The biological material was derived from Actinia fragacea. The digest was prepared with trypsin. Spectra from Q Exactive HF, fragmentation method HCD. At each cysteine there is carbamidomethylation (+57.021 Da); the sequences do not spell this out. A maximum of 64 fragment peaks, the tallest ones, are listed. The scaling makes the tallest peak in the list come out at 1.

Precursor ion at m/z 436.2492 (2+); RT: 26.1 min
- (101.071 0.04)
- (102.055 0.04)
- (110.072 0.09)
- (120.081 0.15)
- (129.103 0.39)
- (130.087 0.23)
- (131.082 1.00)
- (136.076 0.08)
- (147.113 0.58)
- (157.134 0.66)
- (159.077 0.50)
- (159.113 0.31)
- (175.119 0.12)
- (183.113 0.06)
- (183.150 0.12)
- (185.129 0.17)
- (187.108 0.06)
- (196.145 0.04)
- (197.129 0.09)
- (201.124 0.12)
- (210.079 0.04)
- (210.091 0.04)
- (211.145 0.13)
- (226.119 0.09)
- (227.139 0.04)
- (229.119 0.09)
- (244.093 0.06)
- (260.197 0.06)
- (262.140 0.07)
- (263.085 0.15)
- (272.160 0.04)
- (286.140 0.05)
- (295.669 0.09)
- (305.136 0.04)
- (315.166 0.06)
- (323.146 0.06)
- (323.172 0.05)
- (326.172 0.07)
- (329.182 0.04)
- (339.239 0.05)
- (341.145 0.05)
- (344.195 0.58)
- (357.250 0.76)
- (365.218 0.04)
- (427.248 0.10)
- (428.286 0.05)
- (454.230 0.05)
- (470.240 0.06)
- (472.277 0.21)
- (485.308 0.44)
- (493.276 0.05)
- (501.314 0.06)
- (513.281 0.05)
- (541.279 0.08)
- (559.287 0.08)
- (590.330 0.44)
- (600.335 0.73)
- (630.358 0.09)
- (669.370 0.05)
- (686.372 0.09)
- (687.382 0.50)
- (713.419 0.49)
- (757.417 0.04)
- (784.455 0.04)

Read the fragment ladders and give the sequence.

Precursor (2+) at m/z 436.2492: neutral mass 870.484 Da.

y ladder, starting at 19.018 for water plus a proton, read from the C-terminus:
y1 147.113: +128.095 = K
y2 260.197: +113.084 = L/I
y3 357.250: +97.053 = P
y4 428.286: +71.036 = A
y5 485.308: +57.022 = G
y6 600.335: +115.027 = D
y7 713.419: +113.084 = L/I
y8 784.455: +71.036 = A
Gap between the last y ion and the whole peptide (MH+): 87.04 = S

b series, N-terminal end first, starting from the mass of a proton (1.007):
b2 159.077: +158.070 = a gap that may be A + S, or G + T (this step gives no order)
b3 272.160: +113.083 = L/I

The peptide that matches is SALDGAPLK, with a calculated mass of 870.481 Da. The mass differences alone cannot distinguish L from I.

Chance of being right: 0.99
Assignments:
* 129.10 = y1-H2O
* 130.09 = y1-NH3
* 131.08 = a2
* 147.11 = y1
* 157.13 = AL-CO internal
* 159.08 = b2
* 183.15 = PL-CO internal
* 185.13 = AL internal
* 201.12 = LD-CO internal
* 211.15 = PL internal
* 226.12 = GAP internal
* 229.12 = LD internal
* 244.09 = DGA internal
* 260.20 = y2
* 272.16 = b3
* 286.14 = LDG internal
* 339.24 = y3-H2O
* 341.15 = DGAP internal
* 357.25 = y3
* 428.29 = y4
* 485.31 = y5
* 600.34 = y6
* 713.42 = y7
* 784.46 = y8